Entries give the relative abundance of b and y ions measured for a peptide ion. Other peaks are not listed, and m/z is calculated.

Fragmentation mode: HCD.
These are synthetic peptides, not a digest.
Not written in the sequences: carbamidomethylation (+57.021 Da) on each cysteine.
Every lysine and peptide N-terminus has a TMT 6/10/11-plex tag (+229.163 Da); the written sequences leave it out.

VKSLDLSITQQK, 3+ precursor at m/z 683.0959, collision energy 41
329.239	8	b(1)
343.752	4	b(2)++
376.276	44	y(1)
387.268	8	b(3)++
443.810	6	b(4)++
501.323	100	b(5)++
504.334	24	y(2)
557.865	18	b(6)++
601.381	38	b(7)++
632.393	13	y(3)
657.924	5	b(8)++
686.497	3	b(2)
708.447	3	b(9)++
733.441	27	y(4)
772.477	4	b(10)++
773.529	2	b(3)
836.506	6	b(11)++
846.525	8	y(5)
860.024	2	y(11)++
933.557	6	y(6)
1001.640	15	b(5)
1046.641	7	y(7)
1114.724	4	b(6)
1161.668	2	y(8)
1201.756	6	b(7)
1361.784	2	y(10)

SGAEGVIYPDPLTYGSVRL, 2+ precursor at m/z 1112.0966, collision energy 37
288.203	2	y(2)
317.202	7	b(1)
374.224	7	b(2)
387.271	2	y(3)
445.261	10	b(3)
531.325	3	y(5)
574.303	16	b(4)
631.325	24	b(5)
694.388	3	y(6)
730.393	41	b(6)
795.436	3	y(7)
843.477	31	b(7)
1005.573	100	y(9)
1046.549	1	b(18)++
1217.652	8	y(11)
1218.620	20	b(10)
1380.716	5	y(12)
1493.800	2	y(13)
1649.890	1	y(15)

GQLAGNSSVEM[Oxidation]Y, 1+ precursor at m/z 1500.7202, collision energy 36
182.081	2	y(1)
287.192	27	b(1)
329.117	3	y(2)
415.250	100	b(2)
528.334	71	b(3)
599.371	50	b(4)
656.393	27	b(5)
770.436	38	b(6)
857.468	20	b(7)
944.500	30	b(8)
1043.568	10	b(9)
1172.611	10	b(10)

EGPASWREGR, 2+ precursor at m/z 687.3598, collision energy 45
175.119	83	y(1)
232.140	64	y(2)
359.213	100	b(1)
361.183	29	y(3)
416.234	61	b(2)
507.272	21	b(7)++
508.257	14	y(9)++
513.287	14	b(3)
584.324	55	b(4)
600.304	9	b(9)++
671.356	72	b(5)
857.435	15	b(6)
1015.507	11	y(9)

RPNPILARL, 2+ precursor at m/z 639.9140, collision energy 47
132.102	8	y(1)
288.203	18	y(2)
347.714	100	b(4)++
359.240	32	y(3)
386.271	84	b(1)
404.256	90	b(5)++
460.798	52	b(6)++
472.324	18	y(4)
483.324	10	b(2)
496.316	16	b(7)++
574.367	4	b(8)++
597.367	28	b(3)
682.461	34	y(6)
694.420	10	b(4)
807.504	28	b(5)
893.557	86	y(8)
920.588	18	b(6)

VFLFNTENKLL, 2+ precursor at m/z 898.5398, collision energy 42
329.239	100	b(1)
476.307	87	b(2)
589.391	48	b(3)
602.444	14	y(3)
716.487	16	y(4)
736.460	18	b(4)
776.450	5	b(9)++
832.992	1	b(10)++
845.529	6	y(5)
850.502	14	b(5)
946.577	6	y(6)
951.550	5	b(6)
1060.620	7	y(7)
1080.593	5	b(7)
1194.636	4	b(8)
1207.688	7	y(8)
1320.772	3	y(9)
1467.841	2	y(10)

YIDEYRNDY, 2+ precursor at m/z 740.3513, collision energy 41
182.081	4	y(1)
297.108	3	y(2)
393.234	44	b(1)
411.151	2	y(3)
506.318	20	b(2)
535.279	9	b(6)++
567.252	23	y(4)
592.301	3	b(7)++
621.345	100	b(3)
649.814	6	b(8)++
730.315	28	y(5)
750.387	58	b(4)
859.358	25	y(6)
913.450	12	b(5)
974.385	6	y(7)
1087.469	11	y(8)

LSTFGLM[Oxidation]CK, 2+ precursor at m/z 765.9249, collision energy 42
343.254	100	b(1)
376.276	73	y(1)
430.286	66	b(2)
531.334	51	b(3)
536.306	54	y(2)
678.402	28	b(4)
683.342	2	y(3)
735.424	60	b(5)
848.508	30	b(6)
853.447	2	y(5)
1000.516	2	y(6)

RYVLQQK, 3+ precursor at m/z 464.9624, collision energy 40
373.242	8	y(4)++
376.276	100	y(1)
381.247	19	b(4)++
445.276	42	b(5)++
504.334	92	y(2)
509.306	32	b(6)++
632.393	56	y(3)
648.403	10	b(3)
745.477	32	y(4)
761.487	18	b(4)
844.545	16	y(5)
889.546	21	b(5)